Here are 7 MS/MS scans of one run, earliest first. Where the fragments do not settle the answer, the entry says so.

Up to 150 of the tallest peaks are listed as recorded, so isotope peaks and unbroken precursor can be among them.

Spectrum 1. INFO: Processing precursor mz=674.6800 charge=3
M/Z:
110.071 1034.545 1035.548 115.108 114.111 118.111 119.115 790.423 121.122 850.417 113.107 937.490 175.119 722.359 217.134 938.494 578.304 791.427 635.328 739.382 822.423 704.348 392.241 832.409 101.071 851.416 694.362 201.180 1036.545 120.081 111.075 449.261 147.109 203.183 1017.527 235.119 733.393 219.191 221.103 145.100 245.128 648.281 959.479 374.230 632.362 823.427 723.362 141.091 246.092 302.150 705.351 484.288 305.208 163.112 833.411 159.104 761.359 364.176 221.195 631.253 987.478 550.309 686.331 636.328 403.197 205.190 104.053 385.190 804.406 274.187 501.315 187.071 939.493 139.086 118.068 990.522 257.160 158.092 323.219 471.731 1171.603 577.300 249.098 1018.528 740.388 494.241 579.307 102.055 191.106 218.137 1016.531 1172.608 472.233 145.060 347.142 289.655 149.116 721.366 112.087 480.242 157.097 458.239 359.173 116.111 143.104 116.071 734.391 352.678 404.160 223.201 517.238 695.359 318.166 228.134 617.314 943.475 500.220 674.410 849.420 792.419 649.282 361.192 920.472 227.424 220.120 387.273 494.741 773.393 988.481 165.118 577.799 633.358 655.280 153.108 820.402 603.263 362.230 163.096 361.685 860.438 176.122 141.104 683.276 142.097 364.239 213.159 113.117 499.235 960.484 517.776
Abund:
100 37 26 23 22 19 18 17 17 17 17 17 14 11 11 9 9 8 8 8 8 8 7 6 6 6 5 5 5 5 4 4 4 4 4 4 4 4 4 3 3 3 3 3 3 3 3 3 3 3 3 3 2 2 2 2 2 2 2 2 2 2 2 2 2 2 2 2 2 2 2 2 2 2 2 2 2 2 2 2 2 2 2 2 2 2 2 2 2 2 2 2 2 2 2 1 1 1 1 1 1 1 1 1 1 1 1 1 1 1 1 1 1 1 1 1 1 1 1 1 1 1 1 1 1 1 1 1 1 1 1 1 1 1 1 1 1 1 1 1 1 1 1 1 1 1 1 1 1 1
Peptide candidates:
#1 (itraq8)-SGEGSQHPFGTMNIVR with an M+1 precursor (prob. 0.99)
Fragment ions: y1 +R at 175.119 | y2 +V at 274.187 | y3 +I at 387.273 | y4 +N at 501.315 | y5 +M at 632.362 | y6 +T at 733.393 | y7 +G at 790.423 | y8 +F at 937.490 | y9 +P at 1034.545 | y9++ at 517.776 | y10 +H at 1171.603 | b1 +(itraq8)-S at 392.241 | b2 +G at 449.261 | b3 +E at 578.304 | b4 +G at 635.328 | b5 +S at 722.359 | b6 +Q at 850.417 | b7 +H at 987.478 | b7++ at 494.241 | y1-NH3 at 158.092 | y2-NH3 at 257.160 | y4-NH3 at 484.288 | y7-NH3 at 773.393 | y8-NH3 at 920.472 | y9-H2O at 1016.531 | y9-NH3 at 1017.527 | y10-H2O++ at 577.300 | b4-H2O at 617.314 | b5-H2O at 704.348 | b6-H2O at 832.409 | b11-H2O++ at 686.331 | a3 at 550.309 | a5 at 694.362 | a6 at 822.423 | a7 at 959.479 | int(GS) at 145.060 | int(GE) at 187.071 | int(IV) at 213.159 | int(PF-CO) at 217.134 | int(NI) at 228.134 | int(HP) at 235.119 | int(PF) at 245.128 | int(MN) at 246.092 | int(PFG) at 302.150 | int(MNI) at 359.173 | int(PFGT) at 403.197 | int(GTMN) at 404.160 | int(MNIV) at 458.239 | int(PFGTMN) at 648.281 | Q immonium at 101.071 | E immonium at 102.055 | M immonium at 104.053 | H immonium at 110.071 | R-NH3 immonium at 112.087 | reporter at 113.107 | reporter at 113.117 | reporter at 114.111 | reporter at 115.108 | reporter at 116.111 | reporter at 118.111 | reporter at 119.115 | reporter at 121.122 | H immonium M+1 at 111.075 | y1 M+1 at 176.122 | int(PF-CO) M+1 at 218.137 | b7++ M+1 at 494.741 | y10-H2O++ M+1 at 577.799 | b3 M+1 at 579.307 | b4 M+1 at 636.328 | int(PFGTMN) M+1 at 649.282 | b5-H2O M+1 at 705.351 | b5 M+1 at 723.362 | y6 M+1 at 734.391 | y7 M+1 at 791.427 | a6 M+1 at 823.427 | b6-H2O M+1 at 833.411 | b6 M+1 at 851.416 | y8 M+1 at 938.494 | y8 M+2 at 939.493 | a7 M+1 at 960.484 | b7 M+1 at 988.481 | y9-NH3 M+1 at 1018.528 | y9 M+1 at 1035.548 | y9 M+2 at 1036.545 | y10 M+1 at 1172.608

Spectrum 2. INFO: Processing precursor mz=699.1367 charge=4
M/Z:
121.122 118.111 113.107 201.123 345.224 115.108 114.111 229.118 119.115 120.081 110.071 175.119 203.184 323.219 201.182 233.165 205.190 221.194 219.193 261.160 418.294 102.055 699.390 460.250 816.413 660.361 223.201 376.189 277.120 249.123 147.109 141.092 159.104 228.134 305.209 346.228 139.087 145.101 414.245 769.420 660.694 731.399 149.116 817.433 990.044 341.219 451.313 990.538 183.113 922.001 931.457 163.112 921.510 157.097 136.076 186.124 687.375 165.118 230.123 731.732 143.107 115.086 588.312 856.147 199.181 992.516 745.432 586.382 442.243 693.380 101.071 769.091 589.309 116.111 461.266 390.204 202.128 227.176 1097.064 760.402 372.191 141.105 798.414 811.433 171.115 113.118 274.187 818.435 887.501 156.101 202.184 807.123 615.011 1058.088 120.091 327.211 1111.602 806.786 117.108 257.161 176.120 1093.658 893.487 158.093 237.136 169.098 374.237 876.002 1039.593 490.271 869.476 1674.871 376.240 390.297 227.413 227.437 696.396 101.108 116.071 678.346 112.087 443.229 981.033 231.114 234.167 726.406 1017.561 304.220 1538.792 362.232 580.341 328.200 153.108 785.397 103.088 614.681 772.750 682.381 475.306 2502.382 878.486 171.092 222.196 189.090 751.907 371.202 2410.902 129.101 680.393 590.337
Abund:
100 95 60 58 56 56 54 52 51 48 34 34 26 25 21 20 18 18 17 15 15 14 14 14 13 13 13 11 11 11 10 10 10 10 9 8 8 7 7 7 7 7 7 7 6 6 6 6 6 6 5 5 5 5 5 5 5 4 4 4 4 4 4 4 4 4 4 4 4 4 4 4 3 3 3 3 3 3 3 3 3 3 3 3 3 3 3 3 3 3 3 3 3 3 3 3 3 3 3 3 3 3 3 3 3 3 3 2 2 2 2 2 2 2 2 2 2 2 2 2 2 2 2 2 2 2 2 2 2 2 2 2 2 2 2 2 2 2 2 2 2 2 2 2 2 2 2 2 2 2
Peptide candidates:
#1 (itraq8)-VEFLLNVHSSK(itraq8)DEVQN(deam)AVR (prob. 0.99)
Precursor mass error: -3.8 ppm
Fragment ions: y1 +R at 175.119 | y2 +V at 274.187 | y3 +A at 345.224 | y4 +N(deam) at 460.250 | y5 +Q at 588.312 | y6 +V at 687.375 | y7 +E at 816.413 | y8 +D at 931.457 | y9++ +K(itraq8) at 682.381 | y11++ +SS at 769.420 | y12 +H at 1674.871 | b3 +(itraq8)-VEF at 680.393 | y1-NH3 at 158.093 | y2-NH3 at 257.161 | y3-H2O at 327.211 | y3-NH3 at 328.200 | y4-H2O at 442.243 | y4-NH3 at 443.229 | y7-H2O at 798.414 | y11-H2O++ at 760.402 | y15-NH3++ at 992.516 | b12-NH3++ at 981.033 | b17-H2O at 2502.382 | int(LLN) at 341.219 | int(EFL-H2O) at 372.191 | int(EFL) at 390.204 | Q immonium at 101.071 | E immonium at 102.055 | H immonium at 110.071 | R-NH3 immonium at 112.087 | reporter at 113.107 | reporter at 113.118 | reporter at 114.111 | reporter at 115.108 | reporter at 116.111 | reporter at 117.108 | reporter at 118.111 | reporter at 119.115 | reporter at 121.122 | y3 M+1 at 346.228

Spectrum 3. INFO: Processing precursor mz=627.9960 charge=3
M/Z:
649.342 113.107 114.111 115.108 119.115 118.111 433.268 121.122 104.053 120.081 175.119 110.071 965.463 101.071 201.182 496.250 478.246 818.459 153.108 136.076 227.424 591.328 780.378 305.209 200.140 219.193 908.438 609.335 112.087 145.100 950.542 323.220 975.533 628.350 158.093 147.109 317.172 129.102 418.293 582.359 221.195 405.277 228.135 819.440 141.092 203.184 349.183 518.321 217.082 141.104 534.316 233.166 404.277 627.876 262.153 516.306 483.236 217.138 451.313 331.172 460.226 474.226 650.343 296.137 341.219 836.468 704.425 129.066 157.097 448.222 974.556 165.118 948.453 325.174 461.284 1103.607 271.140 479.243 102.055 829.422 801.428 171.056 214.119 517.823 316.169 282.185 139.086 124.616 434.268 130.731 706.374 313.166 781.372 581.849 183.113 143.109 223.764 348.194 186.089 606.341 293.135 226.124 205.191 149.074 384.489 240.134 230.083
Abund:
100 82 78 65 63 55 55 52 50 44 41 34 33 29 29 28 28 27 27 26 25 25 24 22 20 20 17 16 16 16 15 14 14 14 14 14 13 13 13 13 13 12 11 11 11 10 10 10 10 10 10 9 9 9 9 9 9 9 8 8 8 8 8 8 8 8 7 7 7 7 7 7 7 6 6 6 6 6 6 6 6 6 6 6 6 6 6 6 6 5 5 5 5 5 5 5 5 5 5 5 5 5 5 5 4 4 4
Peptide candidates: no peptide assigned

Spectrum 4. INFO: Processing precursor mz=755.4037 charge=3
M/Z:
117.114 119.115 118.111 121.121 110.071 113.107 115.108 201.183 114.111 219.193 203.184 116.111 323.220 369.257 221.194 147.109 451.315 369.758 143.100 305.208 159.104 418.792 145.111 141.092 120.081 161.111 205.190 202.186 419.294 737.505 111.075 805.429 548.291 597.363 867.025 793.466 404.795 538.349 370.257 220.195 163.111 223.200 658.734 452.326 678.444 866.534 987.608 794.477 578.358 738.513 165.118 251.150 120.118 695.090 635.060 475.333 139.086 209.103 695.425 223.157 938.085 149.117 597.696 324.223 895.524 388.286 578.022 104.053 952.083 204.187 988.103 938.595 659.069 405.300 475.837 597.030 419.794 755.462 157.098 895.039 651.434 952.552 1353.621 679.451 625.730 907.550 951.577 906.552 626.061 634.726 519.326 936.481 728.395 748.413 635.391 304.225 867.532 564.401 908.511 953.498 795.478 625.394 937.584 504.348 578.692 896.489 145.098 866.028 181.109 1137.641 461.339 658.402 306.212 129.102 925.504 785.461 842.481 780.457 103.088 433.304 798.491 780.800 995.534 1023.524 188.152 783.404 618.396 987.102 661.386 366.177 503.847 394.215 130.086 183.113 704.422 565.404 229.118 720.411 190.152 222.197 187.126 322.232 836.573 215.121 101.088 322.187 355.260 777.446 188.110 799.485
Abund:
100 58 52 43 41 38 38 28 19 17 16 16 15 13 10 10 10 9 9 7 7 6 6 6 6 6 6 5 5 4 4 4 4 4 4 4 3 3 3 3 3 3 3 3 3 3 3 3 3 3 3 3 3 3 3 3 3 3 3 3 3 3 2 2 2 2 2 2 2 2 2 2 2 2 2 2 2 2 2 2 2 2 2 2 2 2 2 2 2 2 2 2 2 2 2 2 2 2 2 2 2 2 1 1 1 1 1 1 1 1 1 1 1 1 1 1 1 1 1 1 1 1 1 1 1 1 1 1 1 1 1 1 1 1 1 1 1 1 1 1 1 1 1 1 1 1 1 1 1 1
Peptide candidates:
#1 (itraq8)-AD(cam)LSGMSGASDLFISK(itraq8) (prob. 0.40)
#2 none of these (prob. 0.60)
Fragment ions: y1 +K(itraq8) at 451.315 | y2 +S at 538.349 | y3 +I at 651.434 | y4 +F at 798.491 | b2 +(itraq8)-AD(cam) at 548.291 | b3 +L at 661.386 | b4 +S at 748.413 | b5 +G at 805.429 | b6 +M at 936.481 | b7 +S at 1023.524 | b11 at 1353.621 | y1-H2O at 433.304 | M immonium at 104.053 | reporter at 113.107 | reporter at 114.111 | reporter at 115.108 | reporter at 116.111 | reporter at 117.114 | reporter at 118.111 | reporter at 119.115 | reporter at 120.118 | reporter at 121.121

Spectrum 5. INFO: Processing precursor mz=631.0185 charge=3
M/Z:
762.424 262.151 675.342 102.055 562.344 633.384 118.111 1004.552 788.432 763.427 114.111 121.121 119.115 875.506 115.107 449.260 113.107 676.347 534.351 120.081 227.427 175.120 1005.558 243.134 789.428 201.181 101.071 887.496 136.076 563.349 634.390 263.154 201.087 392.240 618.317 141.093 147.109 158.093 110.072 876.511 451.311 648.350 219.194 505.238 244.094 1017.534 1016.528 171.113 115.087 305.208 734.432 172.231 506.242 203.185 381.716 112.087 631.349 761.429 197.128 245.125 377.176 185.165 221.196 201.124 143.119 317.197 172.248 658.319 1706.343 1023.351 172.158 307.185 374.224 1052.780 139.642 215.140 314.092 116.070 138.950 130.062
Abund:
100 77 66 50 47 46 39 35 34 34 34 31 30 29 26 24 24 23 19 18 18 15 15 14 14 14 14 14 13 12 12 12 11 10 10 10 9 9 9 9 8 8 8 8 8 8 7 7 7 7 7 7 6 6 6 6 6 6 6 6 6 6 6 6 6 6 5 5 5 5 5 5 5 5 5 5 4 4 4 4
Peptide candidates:
#1 (itraq8)-SGIAELEVLGLQN(deam)SR (prob. 0.99)
Precursor mass error: -1.5 ppm
Fragment ions: y1 +R at 175.120 | y2 +S at 262.151 | y3 +N(deam) at 377.176 | y4 +Q at 505.238 | y5 +L at 618.317 | y6 +G at 675.342 | y7 +L at 788.432 | y8 +V at 887.496 | y9 +E at 1016.528 | b1 +(itraq8)-S at 392.240 | b2 +G at 449.260 | b3 +I at 562.344 | b4 +A at 633.384 | b5 +E at 762.424 | b6 +L at 875.506 | b7 +E at 1004.552 | y1-NH3 at 158.093 | y2-NH3 at 245.125 | y6-NH3 at 658.319 | a3 at 534.351 | a5 at 734.432 | int(GI-CO) at 143.119 | int(GI) at 171.113 | int(AE) at 201.087 | int(EL-CO) at 215.140 | int(EL) at 243.134 | int(QN(deam)) at 244.094 | Q immonium at 101.071 | E immonium at 102.055 | R-NH3 immonium at 112.087 | reporter at 113.107 | reporter at 114.111 | reporter at 115.107 | reporter at 118.111 | reporter at 119.115 | reporter at 121.121 | y2 M+1 at 263.154 | b3 M+1 at 563.349 | b4 M+1 at 634.390 | y6 M+1 at 676.347 | b5 M+1 at 763.427 | y7 M+1 at 789.428 | b6 M+1 at 876.511 | b7 M+1 at 1005.558 | y9 M+1 at 1017.534

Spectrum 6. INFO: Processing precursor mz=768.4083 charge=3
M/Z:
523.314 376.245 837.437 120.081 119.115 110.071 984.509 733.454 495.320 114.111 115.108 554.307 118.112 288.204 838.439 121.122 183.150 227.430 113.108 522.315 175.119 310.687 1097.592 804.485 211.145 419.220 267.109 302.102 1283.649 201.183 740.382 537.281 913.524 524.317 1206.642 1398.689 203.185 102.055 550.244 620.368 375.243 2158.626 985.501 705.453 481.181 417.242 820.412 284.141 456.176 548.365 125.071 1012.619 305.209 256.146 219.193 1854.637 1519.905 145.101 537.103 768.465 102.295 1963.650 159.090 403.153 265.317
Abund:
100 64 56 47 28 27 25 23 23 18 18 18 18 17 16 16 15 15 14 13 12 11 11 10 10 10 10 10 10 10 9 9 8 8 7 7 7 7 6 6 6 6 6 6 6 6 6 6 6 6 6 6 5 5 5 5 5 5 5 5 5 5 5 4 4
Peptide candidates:
#1 (itraq8)-AFPIATN(deam)GEIFPWHELR (prob. 0.90)
Precursor mass error: -1.0 ppm
Fragment ions: y1 +R at 175.119 | y2 +L at 288.204 | y3 +E at 417.242 | y4 +H at 554.307 | y5 +W at 740.382 | y6 +P at 837.437 | y6++ at 419.220 | y7 +F at 984.509 | y8 +I at 1097.592 | y10 +GE at 1283.649 | y11 +N(deam) at 1398.689 | b1 +(itraq8)-A at 376.245 | b2 +F at 523.314 | b3 +P at 620.368 | b4 +I at 733.454 | b5 +A at 804.485 | b9 at 1206.642 | y4-NH3 at 537.281 | y6-NH3 at 820.412 | a2 at 495.320 | int(PI-CO) at 183.150 | int(PI) at 211.145 | int(PW-CO) at 256.146 | int(HE) at 267.109 | int(PW) at 284.141 | int(PWHE) at 550.244 | E immonium at 102.055 | H immonium at 110.071 | W immonium at 159.090 | reporter at 113.108 | reporter at 114.111 | reporter at 115.108 | reporter at 118.112 | reporter at 119.115 | reporter at 121.122 | b2 M+1 at 524.317 | y6 M+1 at 838.439

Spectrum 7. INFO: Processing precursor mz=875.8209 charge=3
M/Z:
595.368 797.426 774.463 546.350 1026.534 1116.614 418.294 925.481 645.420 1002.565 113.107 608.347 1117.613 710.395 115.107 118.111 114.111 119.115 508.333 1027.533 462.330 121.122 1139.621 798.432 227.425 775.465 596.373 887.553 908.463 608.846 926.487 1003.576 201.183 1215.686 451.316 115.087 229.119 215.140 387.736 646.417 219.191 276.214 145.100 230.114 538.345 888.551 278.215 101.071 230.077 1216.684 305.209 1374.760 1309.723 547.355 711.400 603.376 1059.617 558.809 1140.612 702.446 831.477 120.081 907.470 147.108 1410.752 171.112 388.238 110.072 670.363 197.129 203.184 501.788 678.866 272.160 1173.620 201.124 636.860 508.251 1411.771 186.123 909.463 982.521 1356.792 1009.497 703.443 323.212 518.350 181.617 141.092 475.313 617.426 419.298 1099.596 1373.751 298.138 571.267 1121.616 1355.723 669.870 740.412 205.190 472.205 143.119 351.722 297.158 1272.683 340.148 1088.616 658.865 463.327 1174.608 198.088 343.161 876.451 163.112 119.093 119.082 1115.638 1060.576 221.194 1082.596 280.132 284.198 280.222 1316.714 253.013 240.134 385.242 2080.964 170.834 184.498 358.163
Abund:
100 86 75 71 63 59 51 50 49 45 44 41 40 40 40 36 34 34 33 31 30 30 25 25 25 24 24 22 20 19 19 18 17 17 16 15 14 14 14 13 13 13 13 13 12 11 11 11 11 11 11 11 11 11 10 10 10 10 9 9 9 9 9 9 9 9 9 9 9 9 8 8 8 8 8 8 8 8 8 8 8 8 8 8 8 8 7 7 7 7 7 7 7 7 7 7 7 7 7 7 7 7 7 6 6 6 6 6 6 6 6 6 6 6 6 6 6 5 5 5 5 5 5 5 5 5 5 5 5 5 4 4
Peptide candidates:
#1 (itraq8)-LQVELDNVTGLLTQSD(cam)SK(itraq8) (prob. 0.65)
#2 none of these (prob. 0.35)
Fragment ions: y1 +K(itraq8) at 451.316 | y2 +S at 538.345 | y3 +D(cam) at 710.395 | y4 +S at 797.426 | y5 +Q at 925.481 | y6 +T at 1026.534 | y7 +L at 1139.621 | y9 +GL at 1309.723 | y10 +T at 1410.752 | b1 +(itraq8)-L at 418.294 | b2 +Q at 546.350 | b3 +V at 645.420 | b4 +E at 774.463 | b5 +L at 887.553 | b6 +D at 1002.565 | b7 +N at 1116.614 | b8 +V at 1215.686 | b9 +T at 1316.714 | b10 +G at 1373.751 | y5-H2O at 907.470 | y5-NH3 at 908.463 | y6-NH3 at 1009.497 | y7-H2O at 1121.616 | y15-NH3++ at 982.521 | b7-NH3 at 1099.596 | b10-H2O at 1355.723 | a2 at 518.350 | a3 at 617.426 | a7 at 1088.616 | int(GL) at 171.112 | int(LT-H2O) at 197.129 | int(VT) at 201.124 | int(LT) at 215.140 | int(VE) at 229.119 | int(DN) at 230.077 | int(TQ) at 230.114 | int(TGL) at 272.160 | int(GLL) at 284.198 | int(LDN) at 343.161 | int(TGLL) at 385.242 | Q immonium at 101.071 | tag ion at 305.209 | reporter at 113.107 | reporter at 114.111 | reporter at 115.107 | reporter at 118.111 | reporter at 119.115 | reporter at 121.122 | b1 M+1 at 419.298 | b2 M+1 at 547.355 | y3 M+1 at 711.400 | b4 M+1 at 775.465 | y4 M+1 at 798.432 | b5 M+1 at 888.551 | y5-NH3 M+1 at 909.463 | y5 M+1 at 926.487 | b6 M+1 at 1003.576 | y6 M+1 at 1027.533 | b7 M+1 at 1117.613 | b8 M+1 at 1216.684 | b10 M+1 at 1374.760

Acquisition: The sample comes from Capra hircus. The sample: strain: Anhui white goat; material: ovary; itraq mix: prepubertal and pubertal ovaries. Digestion enzyme: trypsin. Analysis was carried out on Q Exactive HF.